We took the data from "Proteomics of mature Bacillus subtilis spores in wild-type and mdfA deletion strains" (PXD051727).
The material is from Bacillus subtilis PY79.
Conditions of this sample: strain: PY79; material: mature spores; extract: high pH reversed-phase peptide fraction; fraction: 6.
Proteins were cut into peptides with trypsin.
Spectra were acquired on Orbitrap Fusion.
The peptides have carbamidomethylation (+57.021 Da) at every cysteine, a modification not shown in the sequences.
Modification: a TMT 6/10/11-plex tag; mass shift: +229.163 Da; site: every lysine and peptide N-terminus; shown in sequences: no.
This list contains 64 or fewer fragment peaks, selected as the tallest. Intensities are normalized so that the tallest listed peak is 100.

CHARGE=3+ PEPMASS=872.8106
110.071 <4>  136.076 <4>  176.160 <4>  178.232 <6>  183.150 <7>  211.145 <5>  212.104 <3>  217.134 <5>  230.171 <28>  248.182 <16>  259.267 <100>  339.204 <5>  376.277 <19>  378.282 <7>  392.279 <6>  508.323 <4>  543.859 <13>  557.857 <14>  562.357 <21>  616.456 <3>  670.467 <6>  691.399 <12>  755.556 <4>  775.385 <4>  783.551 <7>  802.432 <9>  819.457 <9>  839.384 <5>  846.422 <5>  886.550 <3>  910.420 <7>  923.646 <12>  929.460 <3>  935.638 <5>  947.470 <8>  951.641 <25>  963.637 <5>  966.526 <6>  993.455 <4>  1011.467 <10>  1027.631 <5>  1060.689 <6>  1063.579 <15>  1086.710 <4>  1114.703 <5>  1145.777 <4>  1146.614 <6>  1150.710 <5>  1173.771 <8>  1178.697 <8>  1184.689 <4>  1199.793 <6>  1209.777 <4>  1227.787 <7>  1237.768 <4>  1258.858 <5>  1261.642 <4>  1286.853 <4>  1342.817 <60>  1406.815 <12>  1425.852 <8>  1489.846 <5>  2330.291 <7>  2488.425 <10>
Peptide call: M[+15.9949]KLPAYIDM[+15.9949]PFQEWK (99%)
Precursor mass error: -0.0 ppm; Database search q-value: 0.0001; Source protein: Uncharacterized protein YsmA (ysmA, P11469); Location: 1-15; Neutral mass: 2615.410 Da; Order not fixed by the main ion series: M1-A5, I7-D8
Fragment assignments: 376.277: y1 | 562.357: y2 | 691.399: y3 | 819.457: y4 | 966.526: y5 | 1063.579: y6 | 508.323: b5^2+ | 1178.697: b6 | 1406.815: b8 | 802.432: y4-NH3 | 1146.614: y7-CH4SO | 1261.642: y8-CH4SO | 670.467: b2-CH4SO | 783.551: b3-CH4SO | 951.641: b5-CH4SO | 1114.703: b6-CH4SO | 1227.787: b7-CH4SO | 1342.817: b8-CH4SO | 1489.846: b9-CH4SO | 1150.710: a6 | 136.076: Y immonium | 230.171: tag ion